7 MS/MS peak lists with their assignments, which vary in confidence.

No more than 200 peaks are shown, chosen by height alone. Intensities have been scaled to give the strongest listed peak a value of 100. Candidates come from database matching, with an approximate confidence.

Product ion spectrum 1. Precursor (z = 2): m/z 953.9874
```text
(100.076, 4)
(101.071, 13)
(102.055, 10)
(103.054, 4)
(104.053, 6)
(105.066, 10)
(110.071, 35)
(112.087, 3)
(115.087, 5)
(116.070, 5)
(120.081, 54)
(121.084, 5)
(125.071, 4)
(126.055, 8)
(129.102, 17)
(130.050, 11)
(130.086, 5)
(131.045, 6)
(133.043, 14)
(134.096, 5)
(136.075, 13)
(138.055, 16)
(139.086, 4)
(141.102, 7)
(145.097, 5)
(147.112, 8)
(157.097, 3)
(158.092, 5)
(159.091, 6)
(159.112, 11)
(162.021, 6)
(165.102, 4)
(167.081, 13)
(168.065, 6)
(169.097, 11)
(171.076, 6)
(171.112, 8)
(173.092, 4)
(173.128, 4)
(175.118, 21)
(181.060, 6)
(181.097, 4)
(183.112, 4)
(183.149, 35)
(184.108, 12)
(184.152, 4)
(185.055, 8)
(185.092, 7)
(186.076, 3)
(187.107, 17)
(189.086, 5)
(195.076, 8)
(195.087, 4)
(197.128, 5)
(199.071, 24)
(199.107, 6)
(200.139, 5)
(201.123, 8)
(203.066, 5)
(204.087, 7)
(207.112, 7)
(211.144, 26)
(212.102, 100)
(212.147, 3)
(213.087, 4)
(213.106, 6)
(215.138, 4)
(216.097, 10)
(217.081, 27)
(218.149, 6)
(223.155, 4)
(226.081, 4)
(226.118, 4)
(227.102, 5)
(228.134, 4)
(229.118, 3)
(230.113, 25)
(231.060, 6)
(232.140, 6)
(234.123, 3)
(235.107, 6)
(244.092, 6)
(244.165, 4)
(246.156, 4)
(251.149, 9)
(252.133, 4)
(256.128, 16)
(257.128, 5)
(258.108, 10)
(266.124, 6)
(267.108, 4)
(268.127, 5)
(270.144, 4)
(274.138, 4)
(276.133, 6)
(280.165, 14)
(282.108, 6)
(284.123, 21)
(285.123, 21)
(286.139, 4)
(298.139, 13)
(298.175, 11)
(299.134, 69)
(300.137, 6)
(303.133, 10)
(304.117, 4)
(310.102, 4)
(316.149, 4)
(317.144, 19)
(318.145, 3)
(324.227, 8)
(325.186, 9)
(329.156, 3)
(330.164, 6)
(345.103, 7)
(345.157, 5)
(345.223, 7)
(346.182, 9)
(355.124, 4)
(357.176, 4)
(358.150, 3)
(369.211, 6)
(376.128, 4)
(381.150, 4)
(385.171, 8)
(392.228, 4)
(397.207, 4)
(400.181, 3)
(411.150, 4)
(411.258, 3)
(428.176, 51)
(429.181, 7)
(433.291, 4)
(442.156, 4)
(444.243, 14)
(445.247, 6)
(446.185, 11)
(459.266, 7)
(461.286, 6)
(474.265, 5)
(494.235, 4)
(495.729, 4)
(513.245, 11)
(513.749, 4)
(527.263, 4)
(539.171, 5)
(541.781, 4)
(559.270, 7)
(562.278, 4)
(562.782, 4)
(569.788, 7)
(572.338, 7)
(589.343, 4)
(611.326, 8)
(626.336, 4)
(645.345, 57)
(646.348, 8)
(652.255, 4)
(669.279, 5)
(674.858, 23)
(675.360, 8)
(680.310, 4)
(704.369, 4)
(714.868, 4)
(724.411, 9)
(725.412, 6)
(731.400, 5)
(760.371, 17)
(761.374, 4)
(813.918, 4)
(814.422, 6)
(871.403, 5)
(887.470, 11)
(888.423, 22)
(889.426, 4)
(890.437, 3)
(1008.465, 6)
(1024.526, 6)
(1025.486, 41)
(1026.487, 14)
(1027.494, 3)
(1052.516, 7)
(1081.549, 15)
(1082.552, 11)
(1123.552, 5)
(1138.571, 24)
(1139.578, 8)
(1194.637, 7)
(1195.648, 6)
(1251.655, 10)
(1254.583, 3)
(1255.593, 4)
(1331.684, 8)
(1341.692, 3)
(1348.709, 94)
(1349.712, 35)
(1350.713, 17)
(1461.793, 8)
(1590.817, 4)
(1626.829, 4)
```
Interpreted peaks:
  175.118 y1
  232.140 y2
  346.182 y3
  459.266 y4
  645.345 y5
  760.371 y6
  888.423 y7
  1025.486 y8
  513.245 y8^2+
  1138.571 y9
  569.788 y9^2+
  1251.655 y10
  626.336 y10^2+
  1348.709 y11
  674.858 y11^2+
  1461.793 y12
  731.400 y12^2+
  131.045 b1
  230.113 b2
  317.144 b3
  446.185 b4
  559.270 b5
  158.092 y1-NH3
  329.156 y3-NH3
  871.403 y7-NH3
  1008.465 y8-NH3
  1331.684 y11-NH3
  212.102 b2-H2O
  299.134 b3-H2O
  428.176 b4-H2O
  159.112 int. VS-CO
  169.097 int. VS-H2O
  183.149 int. LP-CO
  187.107 int. VS
  189.086 int. SE-CO
  199.071 int. SE-H2O
  200.139 int. LN-CO
  211.144 int. LP
  216.097 int. QD-CO
  217.081 int. SE
  223.155 int. LH-CO
  228.134 int. LN
  244.092 int. QD
  251.149 int. LH
  266.124 int. HQ
  298.139 int. VSE-H2O
  316.149 int. VSE
  324.227 int. LPI
  330.164 int. SEL
  381.150 int. HQD
  461.286 int. PILH
  494.235 int. LHQD
  589.343 int. PILHQ
  704.369 int. PILHQD
  101.071 immonium Q
  102.055 immonium E
  110.071 immonium H
  112.087 immonium R-NH3
  159.091 immonium W
  184.152 int. LP-CO isotope
  212.147 int. LP isotope
  213.106 b2-H2O isotope
  300.137 b3-H2O isotope
  318.145 b3 isotope
  429.181 b4-H2O isotope
  513.749 y8^2+ isotope
  646.348 y5 isotope
  675.360 y11^2+ isotope
  761.374 y6 isotope
  889.426 y7 isotope
  1026.487 y8 isotope
  1027.494 y8 2nd isotope
  1139.578 y9 isotope
  1349.712 y11 isotope
  1350.713 y11 2nd isotope
Putative peptide: (carb)-SVSELPILHQDWLNGR
Assignment confidence: high, 90%
Calculated mass: 1905.9697 Da
Order taken from the database: none

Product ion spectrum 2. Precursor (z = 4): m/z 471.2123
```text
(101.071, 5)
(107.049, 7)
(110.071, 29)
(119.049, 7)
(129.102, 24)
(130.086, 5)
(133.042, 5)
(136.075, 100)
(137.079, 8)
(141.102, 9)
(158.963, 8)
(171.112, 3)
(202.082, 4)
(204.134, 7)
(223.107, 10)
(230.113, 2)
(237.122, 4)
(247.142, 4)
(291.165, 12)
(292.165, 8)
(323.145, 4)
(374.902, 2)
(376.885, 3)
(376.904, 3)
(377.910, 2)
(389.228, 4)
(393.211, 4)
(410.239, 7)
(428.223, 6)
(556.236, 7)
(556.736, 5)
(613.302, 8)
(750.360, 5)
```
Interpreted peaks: none
Putative peptide: unassigned

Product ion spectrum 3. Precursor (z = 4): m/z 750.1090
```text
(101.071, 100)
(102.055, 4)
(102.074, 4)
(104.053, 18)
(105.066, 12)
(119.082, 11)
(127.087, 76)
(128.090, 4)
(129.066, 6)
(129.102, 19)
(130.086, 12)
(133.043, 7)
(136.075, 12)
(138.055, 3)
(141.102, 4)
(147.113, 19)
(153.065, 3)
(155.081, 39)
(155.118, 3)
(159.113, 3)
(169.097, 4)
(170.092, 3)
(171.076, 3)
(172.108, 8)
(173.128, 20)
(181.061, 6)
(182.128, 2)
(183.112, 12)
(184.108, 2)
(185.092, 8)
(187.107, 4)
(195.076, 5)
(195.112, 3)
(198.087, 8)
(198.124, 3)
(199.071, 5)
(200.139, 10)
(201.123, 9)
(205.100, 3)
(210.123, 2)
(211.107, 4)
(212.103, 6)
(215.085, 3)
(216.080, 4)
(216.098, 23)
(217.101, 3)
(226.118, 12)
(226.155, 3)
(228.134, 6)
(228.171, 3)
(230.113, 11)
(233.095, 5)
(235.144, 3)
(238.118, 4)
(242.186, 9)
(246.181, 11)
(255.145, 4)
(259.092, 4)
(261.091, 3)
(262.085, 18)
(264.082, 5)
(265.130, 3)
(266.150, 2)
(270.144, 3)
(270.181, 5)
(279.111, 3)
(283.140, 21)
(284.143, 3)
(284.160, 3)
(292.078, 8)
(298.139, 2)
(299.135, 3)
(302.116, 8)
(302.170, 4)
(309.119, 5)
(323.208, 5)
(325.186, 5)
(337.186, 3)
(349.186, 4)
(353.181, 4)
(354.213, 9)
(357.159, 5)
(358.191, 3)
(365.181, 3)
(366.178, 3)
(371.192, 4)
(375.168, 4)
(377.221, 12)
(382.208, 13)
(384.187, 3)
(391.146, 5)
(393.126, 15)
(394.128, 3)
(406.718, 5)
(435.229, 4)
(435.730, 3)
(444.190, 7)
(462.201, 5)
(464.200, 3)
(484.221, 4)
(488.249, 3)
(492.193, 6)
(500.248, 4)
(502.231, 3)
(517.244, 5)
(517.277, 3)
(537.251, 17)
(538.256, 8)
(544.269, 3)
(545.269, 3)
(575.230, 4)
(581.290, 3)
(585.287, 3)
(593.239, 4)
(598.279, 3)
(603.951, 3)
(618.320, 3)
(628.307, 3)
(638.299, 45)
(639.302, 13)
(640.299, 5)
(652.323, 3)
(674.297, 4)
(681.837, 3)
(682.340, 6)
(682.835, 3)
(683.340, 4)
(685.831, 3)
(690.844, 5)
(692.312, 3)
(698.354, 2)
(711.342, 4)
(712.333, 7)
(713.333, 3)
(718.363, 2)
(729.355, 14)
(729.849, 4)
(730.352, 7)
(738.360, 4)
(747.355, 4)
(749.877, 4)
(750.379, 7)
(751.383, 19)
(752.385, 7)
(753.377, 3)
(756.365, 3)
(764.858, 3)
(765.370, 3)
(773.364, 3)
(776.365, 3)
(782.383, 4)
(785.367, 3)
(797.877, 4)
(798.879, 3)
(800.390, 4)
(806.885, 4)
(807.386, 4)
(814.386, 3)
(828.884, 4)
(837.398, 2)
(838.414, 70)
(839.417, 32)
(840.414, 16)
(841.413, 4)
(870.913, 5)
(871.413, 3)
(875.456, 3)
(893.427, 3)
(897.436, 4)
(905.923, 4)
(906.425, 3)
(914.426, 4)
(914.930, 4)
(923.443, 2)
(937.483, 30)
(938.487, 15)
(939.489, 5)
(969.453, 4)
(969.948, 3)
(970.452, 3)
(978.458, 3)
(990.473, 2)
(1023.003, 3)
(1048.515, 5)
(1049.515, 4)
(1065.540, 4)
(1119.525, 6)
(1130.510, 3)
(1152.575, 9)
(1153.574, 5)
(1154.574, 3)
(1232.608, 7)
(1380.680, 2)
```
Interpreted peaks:
  147.113 y1
  246.181 y2
  377.221 y3
  537.251 y4
  638.299 y5
  838.414 y7
  937.483 y8
  1065.540 y9
  1152.575 y10
  785.367 y13^2+
  978.458 y16^2+
  155.081 b2
  283.140 b3
  382.208 b4
  545.269 b5
  129.102 y1-H2O
  130.086 y1-NH3
  228.171 y2-H2O
  1048.515 y9-NH3
  682.340 y12-H2O^2+
  776.365 y13-H2O^2+
  969.453 y16-H2O^2+
  265.130 b3-H2O
  365.181 b4-NH3
  628.307 b6-H2O
  127.087 a2
  255.145 a3
  354.213 a4
  517.277 a5
  141.102 int. AP-CO
  159.113 int. VS-CO
  169.097 int. AP
  173.128 int. SI-CO
  183.112 int. SI-H2O
  187.107 int. VS
  195.112 int. PP
  198.087 int. QS-H2O
  198.124 int. PQ-CO
  200.139 int. QV-CO
  201.123 int. SI
  205.100 int. TM-CO
  212.103 int. TQ-H2O
  215.085 int. TM-H2O
  216.098 int. QS
  226.118 int. PQ
  226.155 int. PK
  228.134 int. QV
  230.113 int. TQ
  233.095 int. TM
  259.092 int. EE
  262.085 int. TC(cam)
  264.082 int. C(cam)M-CO
  266.150 int. APP
  284.160 int. SIT-H2O
  292.078 int. C(cam)M
  302.170 int. SIT
  323.208 int. PPK
  325.186 int. PQV
  357.159 int. ITC(cam)-H2O
  375.168 int. ITC(cam)
  391.146 int. C(cam)MV
  393.126 int. TC(cam)M
  462.201 int. SITC(cam)
  488.249 int. PQVY
  492.193 int. TC(cam)MV
  581.290 int. PPKEE
  101.071 immonium Q
  102.055 immonium E
  104.053 immonium M
  133.043 immonium C(cam)
  136.075 immonium Y
  102.074 immonium Q isotope
  128.090 a2 isotope
  217.101 int. QS isotope
  284.143 b3 isotope
  394.128 int. TC(cam)M isotope
  538.256 y4 isotope
  639.302 y5 isotope
  839.417 y7 isotope
  840.414 y7 2nd isotope
  841.413 y7 3rd isotope
  938.487 y8 isotope
  939.489 y8 2nd isotope
  969.948 y16-H2O^2+ isotope
  970.452 y16-H2O^2+ 2nd isotope
  1049.515 y9-NH3 isotope
  1153.574 y10 isotope
  1154.574 y10 2nd isotope
Putative peptide: GPQVYTMAPPKEEM(cam)TQSQVSITC(cam)MVK
Assignment confidence: very low, 20%
Other possibilities: GPQVYTM(cam)APPKEEMTQSQVSITC(cam)MVK (very low, 15%); GPQVYTMAPPKE(cam)EMTQSQVSITC(cam)MVK (very low, 15%); GPQVYTMAPPKEE(cam)MTQSQVSITC(cam)MVK (very low, 15%); anything else (very low, 35%)

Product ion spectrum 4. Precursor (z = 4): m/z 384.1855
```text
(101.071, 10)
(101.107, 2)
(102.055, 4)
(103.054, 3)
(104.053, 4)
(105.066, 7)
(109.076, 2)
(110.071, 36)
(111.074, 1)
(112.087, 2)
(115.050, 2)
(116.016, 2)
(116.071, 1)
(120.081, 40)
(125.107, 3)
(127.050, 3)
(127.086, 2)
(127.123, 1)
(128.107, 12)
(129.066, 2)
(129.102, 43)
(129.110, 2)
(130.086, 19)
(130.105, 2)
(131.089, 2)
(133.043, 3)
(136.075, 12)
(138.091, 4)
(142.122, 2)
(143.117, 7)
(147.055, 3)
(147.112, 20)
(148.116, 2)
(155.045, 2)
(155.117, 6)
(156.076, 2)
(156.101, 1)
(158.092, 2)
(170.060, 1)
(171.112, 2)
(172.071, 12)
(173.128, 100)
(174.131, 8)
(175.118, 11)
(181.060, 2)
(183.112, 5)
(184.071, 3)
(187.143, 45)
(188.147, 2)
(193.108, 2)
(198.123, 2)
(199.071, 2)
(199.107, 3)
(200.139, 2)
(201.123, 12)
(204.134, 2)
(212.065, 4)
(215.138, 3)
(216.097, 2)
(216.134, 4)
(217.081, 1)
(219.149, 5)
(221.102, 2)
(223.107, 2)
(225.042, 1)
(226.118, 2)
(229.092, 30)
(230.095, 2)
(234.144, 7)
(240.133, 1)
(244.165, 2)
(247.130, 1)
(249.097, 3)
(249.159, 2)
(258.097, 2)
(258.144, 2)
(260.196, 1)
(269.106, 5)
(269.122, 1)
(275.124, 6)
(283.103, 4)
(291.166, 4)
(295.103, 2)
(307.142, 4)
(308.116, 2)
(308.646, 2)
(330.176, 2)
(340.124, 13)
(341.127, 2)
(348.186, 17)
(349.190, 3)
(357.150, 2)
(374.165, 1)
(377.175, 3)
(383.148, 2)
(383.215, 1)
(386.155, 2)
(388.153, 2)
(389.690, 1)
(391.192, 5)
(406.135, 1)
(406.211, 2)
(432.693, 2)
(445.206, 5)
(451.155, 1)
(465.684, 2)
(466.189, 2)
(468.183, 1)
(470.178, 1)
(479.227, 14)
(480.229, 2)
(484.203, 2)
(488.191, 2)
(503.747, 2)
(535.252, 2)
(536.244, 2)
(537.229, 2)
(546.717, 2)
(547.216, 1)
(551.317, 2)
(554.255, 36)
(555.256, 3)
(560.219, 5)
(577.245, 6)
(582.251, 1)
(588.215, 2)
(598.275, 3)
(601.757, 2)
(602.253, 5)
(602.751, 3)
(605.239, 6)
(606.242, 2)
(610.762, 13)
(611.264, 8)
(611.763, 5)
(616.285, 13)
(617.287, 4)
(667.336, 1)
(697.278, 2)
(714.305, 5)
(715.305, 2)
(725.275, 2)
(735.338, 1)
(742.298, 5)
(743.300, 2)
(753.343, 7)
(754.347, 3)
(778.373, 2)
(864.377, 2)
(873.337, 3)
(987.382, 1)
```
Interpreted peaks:
  147.112 y1
  234.144 y2
  291.166 y3
  348.186 y4
  479.227 y5
  616.285 y6
  308.646 y6^2+
  753.343 y7
  377.175 y7^2+
  582.251 y11^2+
  610.762 y12^2+
  445.206 y13^3+
  201.123 b2
  129.102 y1-H2O
  130.086 y1-NH3
  216.134 y2-H2O
  330.176 y4-H2O
  598.275 y6-H2O
  735.338 y7-H2O
  864.377 y8-NH3
  432.693 y8-NH3^2+
  601.757 y12-H2O^2+
  602.253 y12-NH3^2+
  183.112 b2-H2O
  173.128 a2
  212.065 int. GD(-h2o)G
  240.133 int. SIG-H2O
  258.144 int. SIG
  283.103 int. D(-h2o)GQ
  340.124 int. GD(-h2o)GQ
  383.148 int. HMGG
  101.071 immonium Q
  101.107 immonium K
  104.053 immonium M
  110.071 immonium H
  111.074 immonium H isotope
  130.105 y1-H2O isotope
  131.089 y1-NH3 isotope
  148.116 y1 isotope
  174.131 a2 isotope
  341.127 int. GD(-h2o)GQ isotope
  349.190 y4 isotope
  480.229 y5 isotope
  602.751 y12-NH3^2+ isotope
  611.264 y12^2+ isotope
  611.763 y12^2+ 2nd isotope
  617.287 y6 isotope
  754.347 y7 isotope
Putative peptide: LSIGD(-h2o)GQQHHMGGSK
Assignment confidence: high, 85%
Other possibilities: anything else (very low, 15%)
Calculated mass: 1532.7154 Da
Species: Rattus norvegicus
Order taken from the database: L1-S2, D5-Q8

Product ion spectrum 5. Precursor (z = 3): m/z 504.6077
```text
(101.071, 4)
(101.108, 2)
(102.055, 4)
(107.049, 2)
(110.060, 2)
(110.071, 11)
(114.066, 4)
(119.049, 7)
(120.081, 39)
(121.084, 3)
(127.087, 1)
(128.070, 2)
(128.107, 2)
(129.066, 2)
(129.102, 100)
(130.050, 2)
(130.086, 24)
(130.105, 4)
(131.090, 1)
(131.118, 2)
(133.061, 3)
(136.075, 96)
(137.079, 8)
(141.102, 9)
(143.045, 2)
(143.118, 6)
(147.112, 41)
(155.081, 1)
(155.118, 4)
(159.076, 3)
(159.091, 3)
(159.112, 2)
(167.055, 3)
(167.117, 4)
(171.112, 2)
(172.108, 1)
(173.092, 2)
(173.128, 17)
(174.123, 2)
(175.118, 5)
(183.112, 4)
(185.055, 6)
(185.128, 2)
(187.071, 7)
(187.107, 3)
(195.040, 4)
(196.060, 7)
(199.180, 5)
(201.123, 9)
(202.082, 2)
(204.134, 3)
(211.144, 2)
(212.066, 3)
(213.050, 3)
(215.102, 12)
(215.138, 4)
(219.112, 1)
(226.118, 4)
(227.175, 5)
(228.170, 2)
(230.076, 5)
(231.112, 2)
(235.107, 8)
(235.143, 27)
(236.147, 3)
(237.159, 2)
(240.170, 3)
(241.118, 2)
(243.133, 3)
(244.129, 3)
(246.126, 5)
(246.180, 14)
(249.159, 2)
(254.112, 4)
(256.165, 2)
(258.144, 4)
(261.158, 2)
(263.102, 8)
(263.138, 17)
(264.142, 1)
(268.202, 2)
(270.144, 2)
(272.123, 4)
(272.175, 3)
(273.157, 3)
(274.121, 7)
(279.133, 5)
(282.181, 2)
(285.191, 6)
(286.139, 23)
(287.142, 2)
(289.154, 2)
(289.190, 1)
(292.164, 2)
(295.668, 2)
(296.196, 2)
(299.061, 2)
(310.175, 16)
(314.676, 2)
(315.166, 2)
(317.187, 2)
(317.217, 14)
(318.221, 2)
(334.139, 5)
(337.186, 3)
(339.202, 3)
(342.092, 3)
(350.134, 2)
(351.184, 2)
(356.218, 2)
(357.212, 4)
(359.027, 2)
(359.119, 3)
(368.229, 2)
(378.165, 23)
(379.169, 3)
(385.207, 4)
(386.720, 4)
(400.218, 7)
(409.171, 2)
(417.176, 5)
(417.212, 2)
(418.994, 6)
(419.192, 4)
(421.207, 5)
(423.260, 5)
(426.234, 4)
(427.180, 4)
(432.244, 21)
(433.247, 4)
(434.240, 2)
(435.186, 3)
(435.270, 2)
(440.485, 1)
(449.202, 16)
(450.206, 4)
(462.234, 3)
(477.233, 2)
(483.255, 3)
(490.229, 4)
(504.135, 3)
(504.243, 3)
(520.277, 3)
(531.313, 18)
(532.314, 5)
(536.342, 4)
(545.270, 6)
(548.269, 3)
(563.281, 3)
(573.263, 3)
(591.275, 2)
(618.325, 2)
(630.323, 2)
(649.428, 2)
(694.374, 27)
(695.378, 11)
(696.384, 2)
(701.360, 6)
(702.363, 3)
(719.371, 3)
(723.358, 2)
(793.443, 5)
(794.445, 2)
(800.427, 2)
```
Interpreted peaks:
  147.112 y1
  246.180 y2
  317.217 y3
  159.112 y3^2+
  432.244 y4
  531.313 y5
  694.374 y6
  793.443 y7
  285.191 b2
  400.218 b3
  618.325 b5
  719.371 b6
  130.086 y1-NH3
  228.170 y2-H2O
  701.360 b6-H2O
  351.184 b6-H2O^2+
  800.427 b7-H2O
  129.102 a1
  143.118 int. AV-CO
  155.081 int. AT-H2O
  159.076 int. DA-CO
  171.112 int. AV
  173.092 int. AT
  173.128 int. TV-CO
  183.112 int. TV-H2O
  187.071 int. DA
  187.107 int. VD-CO
  201.123 int. TV
  215.102 int. VD
  219.112 int. FA
  235.107 int. DF-CO
  235.143 int. VY-CO
  244.129 int. KD
  263.102 int. DF
  263.138 int. VY
  286.139 int. VDA
  334.139 int. DFA
  378.165 int. YVD
  385.207 int. VDAV
  435.186 int. DFAT
  449.202 int. YVDA
  462.234 int. KDFA
  477.233 int. VYVD
  101.108 immonium K
  120.081 immonium F
  136.075 immonium Y
  121.084 immonium F isotope
  130.105 a1 isotope
  131.090 y1-NH3 isotope
  137.079 immonium Y isotope
  236.147 int. VY-CO isotope
  264.142 int. VY isotope
  287.142 int. VDA isotope
  318.221 y3 isotope
  379.169 int. YVD isotope
  433.247 y4 isotope
  450.206 int. YVDA isotope
  532.314 y5 isotope
  695.378 y6 isotope
  696.384 y6 2nd isotope
  702.363 b6-H2O isotope
  794.445 y7 isotope
Putative peptide: (cam)-VKDFATVYVDAVK
Assignment confidence: moderate, 65%
Other possibilities: VK(cam)DFATVYVDAVK (very low, 5%); anything else (very low, 30%)

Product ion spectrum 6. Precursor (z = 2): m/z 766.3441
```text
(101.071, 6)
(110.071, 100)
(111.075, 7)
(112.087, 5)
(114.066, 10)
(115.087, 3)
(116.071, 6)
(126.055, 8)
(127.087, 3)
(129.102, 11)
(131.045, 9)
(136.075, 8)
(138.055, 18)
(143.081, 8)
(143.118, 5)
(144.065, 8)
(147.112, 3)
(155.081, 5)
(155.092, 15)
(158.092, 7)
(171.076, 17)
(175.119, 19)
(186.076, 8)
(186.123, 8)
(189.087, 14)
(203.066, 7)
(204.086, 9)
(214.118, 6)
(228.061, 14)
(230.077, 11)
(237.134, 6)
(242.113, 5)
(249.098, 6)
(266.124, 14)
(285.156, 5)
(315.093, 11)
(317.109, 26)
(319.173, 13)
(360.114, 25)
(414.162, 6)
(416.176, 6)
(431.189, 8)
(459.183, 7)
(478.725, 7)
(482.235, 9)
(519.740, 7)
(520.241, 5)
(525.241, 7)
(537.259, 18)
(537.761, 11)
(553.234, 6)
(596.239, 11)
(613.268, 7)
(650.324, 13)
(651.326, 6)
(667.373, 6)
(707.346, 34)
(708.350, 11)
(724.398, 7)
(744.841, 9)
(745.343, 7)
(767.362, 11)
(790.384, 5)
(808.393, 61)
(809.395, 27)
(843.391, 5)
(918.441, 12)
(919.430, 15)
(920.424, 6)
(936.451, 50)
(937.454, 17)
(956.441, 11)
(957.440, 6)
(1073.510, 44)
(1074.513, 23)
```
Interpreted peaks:
  175.119 y1
  319.173 y3
  482.235 y4
  650.324 y6
  707.346 y7
  808.393 y8
  936.451 y9
  1073.510 y10
  537.259 y10^2+
  131.045 b1
  360.114 b3
  459.183 b4
  596.239 b5
  158.092 y1-NH3
  790.384 y8-H2O
  918.441 y9-H2O
  919.430 y9-NH3
  228.061 b2-H2O
  431.189 a4
  127.087 int. GP-CO
  155.081 int. GP
  186.123 int. NV-CO
  214.118 int. NV
  230.077 int. DN
  237.134 int. VH
  266.124 int. HQ
  101.071 immonium Q
  110.071 immonium H
  112.087 immonium R-NH3
  136.075 immonium Y
  111.075 immonium H isotope
  537.761 y10^2+ isotope
  651.326 y6 isotope
  708.350 y7 isotope
  809.395 y8 isotope
  937.454 y9 isotope
  1074.513 y10 isotope
Putative peptide: (carb)-SDNVHQTGPAYSGR
Assignment confidence: high, 90%
Calculated mass: 1530.6811 Da
Species: Rattus norvegicus
Order taken from the database: D2-N3, P9-A10, S12-G13

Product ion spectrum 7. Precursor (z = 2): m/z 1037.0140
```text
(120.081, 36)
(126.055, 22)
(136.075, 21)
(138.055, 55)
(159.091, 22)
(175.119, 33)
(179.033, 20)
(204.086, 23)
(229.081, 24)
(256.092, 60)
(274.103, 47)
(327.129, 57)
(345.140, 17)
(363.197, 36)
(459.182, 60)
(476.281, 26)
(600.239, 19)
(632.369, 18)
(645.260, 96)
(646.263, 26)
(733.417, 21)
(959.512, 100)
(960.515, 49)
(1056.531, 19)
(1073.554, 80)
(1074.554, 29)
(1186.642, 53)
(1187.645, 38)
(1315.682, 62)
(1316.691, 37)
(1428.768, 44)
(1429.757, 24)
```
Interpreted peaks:
  175.119 y1
  363.197 y3
  476.281 y4
  632.369 y6
  733.417 y7
  959.512 y9
  1073.554 y10
  1186.642 y11
  1315.682 y12
  1428.768 y13
  274.103 b2
  345.140 b3
  459.182 b4
  645.260 b5
  1056.531 y10-NH3
  256.092 b2-H2O
  327.129 b3-H2O
  159.091 immonium W
  646.263 b5 isotope
  960.515 y9 isotope
  1074.554 y10 isotope
  1187.645 y11 isotope
  1316.691 y12 isotope
Putative peptide: (cam)-DTANWLEINPETGVISTR
Assignment confidence: moderate, 70%
Other possibilities: anything else (very low, 30%)

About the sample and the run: Organism(s): Rattus norvegicus. Digestion was done with trypsin.